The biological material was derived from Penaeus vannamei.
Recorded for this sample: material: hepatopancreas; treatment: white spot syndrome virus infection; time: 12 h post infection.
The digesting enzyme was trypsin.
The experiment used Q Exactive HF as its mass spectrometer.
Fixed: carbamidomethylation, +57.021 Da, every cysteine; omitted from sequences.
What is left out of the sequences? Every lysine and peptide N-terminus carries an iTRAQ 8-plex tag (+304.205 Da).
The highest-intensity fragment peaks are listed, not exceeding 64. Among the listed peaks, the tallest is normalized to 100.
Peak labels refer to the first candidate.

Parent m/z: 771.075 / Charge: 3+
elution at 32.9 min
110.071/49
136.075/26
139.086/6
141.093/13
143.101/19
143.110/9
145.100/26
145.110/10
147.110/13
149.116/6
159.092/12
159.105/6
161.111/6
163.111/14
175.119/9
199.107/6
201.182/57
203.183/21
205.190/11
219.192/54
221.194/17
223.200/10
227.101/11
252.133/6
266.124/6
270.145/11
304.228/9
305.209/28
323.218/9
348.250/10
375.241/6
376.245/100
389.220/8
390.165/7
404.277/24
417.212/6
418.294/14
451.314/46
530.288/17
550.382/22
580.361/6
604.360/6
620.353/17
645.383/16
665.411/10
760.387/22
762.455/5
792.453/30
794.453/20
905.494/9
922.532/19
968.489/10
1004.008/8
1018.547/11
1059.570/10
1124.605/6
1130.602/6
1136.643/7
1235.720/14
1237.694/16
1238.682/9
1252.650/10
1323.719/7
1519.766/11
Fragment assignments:
mz,ion
376.245,b1
110.071,H immonium
451.314,y1
792.453,b5
305.209,intact tag
136.075,Y immonium
550.382,y2
760.387,y10 2+
794.453,y4
530.288,y6 2+
645.383,b4
1519.766,y10
1018.547,b7
270.145,int(PTA)
227.101,int(PE)
1059.570,y6
1252.650,b9
665.411,y3
348.250,a1
968.489,y14 2+
905.494,y5-NH3
389.220,y4-NH3 2+
390.165,int(PEY)
266.124,int(HQ)
417.212,int(PTAF)
252.133,int(PTA-H2O)
1130.602,y7
199.107,int(PT)
What it could be:
* APTAFPEYAHQEDVK - confident, 99%
Modifications: only the fixed ones
Chemical formula: C91[13C]14H159N25[15N]2O31
Calculated mass: 2310.2106 Da
Bonds covered: 10 of 14
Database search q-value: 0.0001
Observed mass: 2310.203 Da
Specificity: one end was not made by the enzyme
Stretches of unproven order: P2-A4, P6-E7, H10-Q11